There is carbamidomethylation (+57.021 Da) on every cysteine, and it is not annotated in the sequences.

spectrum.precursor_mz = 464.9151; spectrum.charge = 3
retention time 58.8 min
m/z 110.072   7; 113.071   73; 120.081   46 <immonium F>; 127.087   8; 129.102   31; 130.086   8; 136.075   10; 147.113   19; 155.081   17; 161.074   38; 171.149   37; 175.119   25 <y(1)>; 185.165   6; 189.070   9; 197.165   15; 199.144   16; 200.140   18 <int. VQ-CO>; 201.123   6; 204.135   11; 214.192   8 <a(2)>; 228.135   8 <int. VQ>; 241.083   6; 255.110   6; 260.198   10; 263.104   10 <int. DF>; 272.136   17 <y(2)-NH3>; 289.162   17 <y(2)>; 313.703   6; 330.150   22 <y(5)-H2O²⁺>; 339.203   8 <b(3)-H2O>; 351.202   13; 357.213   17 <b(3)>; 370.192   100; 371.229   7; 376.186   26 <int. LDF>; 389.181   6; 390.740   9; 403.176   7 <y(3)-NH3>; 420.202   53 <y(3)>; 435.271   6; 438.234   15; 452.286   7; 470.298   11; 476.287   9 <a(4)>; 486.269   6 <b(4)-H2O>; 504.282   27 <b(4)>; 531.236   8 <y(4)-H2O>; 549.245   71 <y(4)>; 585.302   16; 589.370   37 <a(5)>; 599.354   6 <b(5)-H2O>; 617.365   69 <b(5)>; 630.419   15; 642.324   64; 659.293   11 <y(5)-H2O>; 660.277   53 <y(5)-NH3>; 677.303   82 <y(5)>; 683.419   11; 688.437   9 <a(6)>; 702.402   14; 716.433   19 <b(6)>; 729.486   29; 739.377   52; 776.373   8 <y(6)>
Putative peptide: KLDFLVQEMNR, confident
Molecular formula: C61H101N17O18S | Calculated mass: 1391.7231 Da | Precursor error: +0.3 ppm | Intensity explained: 49% | Backbone bonds with an ion: 8 of 10 | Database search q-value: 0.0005 | Protein: YicC family protein (GQ588_11175, A0A857DM09) | Location: 246-256 | Measured neutral mass: 1391.723 Da

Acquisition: For digestion, trypsin was used. Instrument: Orbitrap Exploris 480 (fragmentation by HCD).